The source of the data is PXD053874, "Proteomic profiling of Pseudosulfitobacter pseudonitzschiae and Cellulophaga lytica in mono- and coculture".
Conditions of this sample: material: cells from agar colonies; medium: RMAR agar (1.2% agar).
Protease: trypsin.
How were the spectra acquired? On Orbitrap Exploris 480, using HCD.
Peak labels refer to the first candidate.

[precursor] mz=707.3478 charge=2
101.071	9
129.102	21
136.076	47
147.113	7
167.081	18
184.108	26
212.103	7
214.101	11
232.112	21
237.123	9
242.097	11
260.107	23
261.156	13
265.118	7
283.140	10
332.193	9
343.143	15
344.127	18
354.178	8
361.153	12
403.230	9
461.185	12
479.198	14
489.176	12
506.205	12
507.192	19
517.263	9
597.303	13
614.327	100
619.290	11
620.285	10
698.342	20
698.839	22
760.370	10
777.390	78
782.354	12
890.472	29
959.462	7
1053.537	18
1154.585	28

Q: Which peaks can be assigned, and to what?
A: 147.113 [y1 +K] | 261.156 [y2 +N] | 332.193 [y3 +A] | 403.230 [y4 +A] | 614.327 [y6 +PN] | 777.390 [y7 +Y] | 890.472 [y8 +I] | 1053.537 [y9 +Y] | 1154.585 [y10 +T] | 260.107 [b2 +QM] | 361.153 [b3 +T] | 129.102 [y1-H2O] | 597.303 [y6-NH3] | 760.370 [y7-NH3] | 242.097 [b2-H2O] | 343.143 [b3-H2O] | 344.127 [b3-NH3] | 506.205 [b4-H2O] | 507.192 [b4-NH3] | 619.290 [b5-H2O] | 782.354 [b6-H2O] | 101.071 [a1] | 232.112 [a2] | 698.342 [prec-H2O++] | 698.839 [prec-NH3++] | 184.108 [internal-PN-CO] | 212.103 [internal-PN] | 237.123 [internal-TY-CO] | 265.118 [internal-TY] | 283.140 [internal-PNA] | 354.178 [internal-PNAA] | 136.076 [Imm-Y]

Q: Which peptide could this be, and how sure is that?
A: QMTYIYPNAANK, 99%